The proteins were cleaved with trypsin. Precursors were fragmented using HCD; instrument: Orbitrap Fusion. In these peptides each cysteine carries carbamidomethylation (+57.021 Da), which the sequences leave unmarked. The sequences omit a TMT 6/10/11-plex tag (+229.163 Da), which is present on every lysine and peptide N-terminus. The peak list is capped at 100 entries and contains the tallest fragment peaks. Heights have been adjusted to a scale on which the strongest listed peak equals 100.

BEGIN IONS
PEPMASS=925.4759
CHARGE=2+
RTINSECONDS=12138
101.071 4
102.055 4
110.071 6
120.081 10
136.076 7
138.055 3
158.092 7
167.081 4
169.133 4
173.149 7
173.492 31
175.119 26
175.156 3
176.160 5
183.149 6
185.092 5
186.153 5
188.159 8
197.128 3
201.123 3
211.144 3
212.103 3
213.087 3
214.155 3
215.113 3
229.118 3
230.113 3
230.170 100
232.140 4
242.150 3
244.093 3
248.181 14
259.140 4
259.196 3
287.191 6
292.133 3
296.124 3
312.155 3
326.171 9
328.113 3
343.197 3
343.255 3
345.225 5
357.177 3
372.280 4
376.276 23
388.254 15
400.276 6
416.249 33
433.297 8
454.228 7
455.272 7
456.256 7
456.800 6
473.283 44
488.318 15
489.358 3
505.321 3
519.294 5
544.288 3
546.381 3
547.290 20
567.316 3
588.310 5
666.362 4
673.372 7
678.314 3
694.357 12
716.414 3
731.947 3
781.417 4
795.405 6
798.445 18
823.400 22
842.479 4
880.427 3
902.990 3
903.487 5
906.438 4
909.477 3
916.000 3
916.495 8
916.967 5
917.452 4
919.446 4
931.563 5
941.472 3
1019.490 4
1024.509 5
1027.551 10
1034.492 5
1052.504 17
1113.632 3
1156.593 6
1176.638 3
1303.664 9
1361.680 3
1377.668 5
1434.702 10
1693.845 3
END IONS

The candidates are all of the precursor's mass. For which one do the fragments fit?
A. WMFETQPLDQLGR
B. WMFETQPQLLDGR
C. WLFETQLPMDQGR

WMFETQPLDQLGR, labeled A. Series b and y, matched ions: 16 for A, 12 for B and 4 for C.

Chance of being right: 99%
Fragment ions: 175.119 y1 +R, 232.140 y2 +G, 345.225 y3 +L, 473.283 y4 +Q, 588.310 y5 +D, 798.445 y7 +PL, 1027.551 y9 +TQ, 1156.593 y10 +E, 1303.664 y11 +F, 1434.702 y12 +M, 416.249 b1 +W, 547.290 b2 +M, 694.357 b3 +F, 823.400 b4 +E, 1052.504 b6 +TQ, 1377.668 b9 +PLD, 158.092 y1-NH3, 215.113 y2-NH3, 455.272 y4-H2O, 456.256 y4-NH3, 781.417 y7-NH3, 909.477 y8-NH3, 906.438 b5-H2O, 1034.492 b6-H2O, 388.254 a1, 519.294 a2, 666.362 a3, 795.405 a4, 1024.509 a6, 916.967 p-NH3++, 183.149 PL-CO internal, 201.123 LD-CO internal, 211.144 PL internal, 212.103 TQ-H2O internal, 214.155 QL-CO internal, 229.118 LD internal, 230.113 TQ internal, 242.150 QL internal, 244.093 DQ internal, 326.171 PLD internal, 357.177 LDQ internal, 454.228 QPLD internal, 567.316 PLDQL internal, 101.071 imm. Q, 102.055 imm. E, 120.081 imm. F, 230.170 whole tag